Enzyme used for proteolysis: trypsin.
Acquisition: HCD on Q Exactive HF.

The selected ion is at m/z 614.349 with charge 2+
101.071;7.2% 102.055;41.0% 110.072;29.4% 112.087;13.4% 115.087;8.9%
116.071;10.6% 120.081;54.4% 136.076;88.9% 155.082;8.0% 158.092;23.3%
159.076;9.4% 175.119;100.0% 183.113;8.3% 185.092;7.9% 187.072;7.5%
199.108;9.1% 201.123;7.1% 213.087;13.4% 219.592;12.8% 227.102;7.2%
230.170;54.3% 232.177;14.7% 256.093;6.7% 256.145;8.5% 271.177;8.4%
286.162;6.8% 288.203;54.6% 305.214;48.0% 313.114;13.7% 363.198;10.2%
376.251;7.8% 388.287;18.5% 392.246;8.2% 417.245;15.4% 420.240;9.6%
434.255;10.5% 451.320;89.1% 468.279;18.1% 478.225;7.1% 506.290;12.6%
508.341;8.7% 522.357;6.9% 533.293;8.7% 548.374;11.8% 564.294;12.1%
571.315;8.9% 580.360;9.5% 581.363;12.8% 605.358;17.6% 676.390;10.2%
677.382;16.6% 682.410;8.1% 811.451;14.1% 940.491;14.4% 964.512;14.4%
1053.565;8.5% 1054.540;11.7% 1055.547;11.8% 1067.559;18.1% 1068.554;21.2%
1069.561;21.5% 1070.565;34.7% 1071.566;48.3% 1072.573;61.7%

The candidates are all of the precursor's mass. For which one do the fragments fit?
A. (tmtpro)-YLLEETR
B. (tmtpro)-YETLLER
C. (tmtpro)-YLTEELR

Answer: C
How many b and y ions does each candidate match? 4 for A, 5 for B and 8 for C.

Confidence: 0.99
Ions assigned: 102.055 imm. E; 112.087 imm. R-NH3; 136.076 imm. Y; 158.092 y_1-NH3; 175.119 y_1; 271.177 y_2-NH3; 288.203 y_2; 305.214 intact tag; 417.245 y_3; 468.279 b_1; 581.363 b_2; 682.410 b_3; 811.451 b_4; 940.491 b_5